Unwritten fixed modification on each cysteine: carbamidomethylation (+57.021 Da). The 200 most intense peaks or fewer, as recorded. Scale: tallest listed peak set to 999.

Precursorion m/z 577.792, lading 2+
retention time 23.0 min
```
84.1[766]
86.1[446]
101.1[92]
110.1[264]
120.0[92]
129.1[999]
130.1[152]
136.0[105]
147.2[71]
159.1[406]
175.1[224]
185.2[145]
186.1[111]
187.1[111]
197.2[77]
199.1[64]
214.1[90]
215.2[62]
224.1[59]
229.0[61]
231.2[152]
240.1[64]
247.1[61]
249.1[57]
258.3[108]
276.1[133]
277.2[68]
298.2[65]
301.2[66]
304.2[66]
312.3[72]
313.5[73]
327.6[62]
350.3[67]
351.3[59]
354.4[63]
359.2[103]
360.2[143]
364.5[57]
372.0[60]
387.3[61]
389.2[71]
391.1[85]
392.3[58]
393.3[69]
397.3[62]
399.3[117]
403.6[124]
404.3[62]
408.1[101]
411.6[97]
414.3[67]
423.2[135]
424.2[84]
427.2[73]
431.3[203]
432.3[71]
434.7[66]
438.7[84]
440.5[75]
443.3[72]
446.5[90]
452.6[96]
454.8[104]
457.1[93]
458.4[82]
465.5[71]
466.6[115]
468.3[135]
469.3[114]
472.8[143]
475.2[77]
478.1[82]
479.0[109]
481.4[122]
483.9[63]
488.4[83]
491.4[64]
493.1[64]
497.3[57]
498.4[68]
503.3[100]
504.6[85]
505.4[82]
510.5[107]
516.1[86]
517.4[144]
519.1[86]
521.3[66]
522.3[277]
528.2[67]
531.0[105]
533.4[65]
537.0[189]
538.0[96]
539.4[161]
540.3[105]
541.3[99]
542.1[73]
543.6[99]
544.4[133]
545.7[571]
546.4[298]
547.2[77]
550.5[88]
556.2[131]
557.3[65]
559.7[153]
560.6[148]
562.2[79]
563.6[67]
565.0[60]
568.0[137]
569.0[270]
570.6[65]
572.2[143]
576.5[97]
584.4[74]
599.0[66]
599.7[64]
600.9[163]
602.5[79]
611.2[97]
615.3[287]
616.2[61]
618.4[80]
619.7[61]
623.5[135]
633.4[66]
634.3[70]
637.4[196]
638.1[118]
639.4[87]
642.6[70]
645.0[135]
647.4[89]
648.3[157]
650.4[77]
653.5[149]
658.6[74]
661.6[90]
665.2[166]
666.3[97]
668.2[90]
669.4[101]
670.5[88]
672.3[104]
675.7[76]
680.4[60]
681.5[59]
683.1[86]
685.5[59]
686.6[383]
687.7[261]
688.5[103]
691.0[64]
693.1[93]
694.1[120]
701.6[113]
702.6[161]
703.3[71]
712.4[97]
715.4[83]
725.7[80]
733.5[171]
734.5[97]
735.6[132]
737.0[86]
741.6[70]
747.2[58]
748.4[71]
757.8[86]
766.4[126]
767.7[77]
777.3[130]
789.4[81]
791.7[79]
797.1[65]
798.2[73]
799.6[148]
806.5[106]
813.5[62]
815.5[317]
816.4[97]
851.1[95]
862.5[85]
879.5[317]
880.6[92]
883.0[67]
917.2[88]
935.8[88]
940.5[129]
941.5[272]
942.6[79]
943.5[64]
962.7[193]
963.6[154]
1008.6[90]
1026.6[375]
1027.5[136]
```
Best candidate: KFLEDVM[+15.9949]EK
ID confidence: good, 90%
Close rivals: none found
Theoretical neutral mass: 1153.5689 Da
Protein's organism: Toxoplasma gondii
Precursor neutral mass: 1153.569 Da
Order not fixed by the main ion series: M7-E8
Peak labels:
147.2,y1
423.2,y3
522.3,y4
637.4,y5
766.4,y6
879.5,y7
1026.6,y8
633.4,b5
129.1,y1-18
748.4,y6-18
715.4,b6-17
276.1,y2 or b2
862.5,b7-17 or y7-17
569.0,precursor-18^2
86.1,imm. L/I
880.6,y7 isotope
1027.5,y8 isotope

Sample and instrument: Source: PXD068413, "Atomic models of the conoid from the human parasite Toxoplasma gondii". Species sampled: Toxoplasma gondii. The enzyme used for digestion was trypsin. Spectra were acquired on Orbitrap Eclipse. Expect fragment mass errors of up to 0.5 m/z.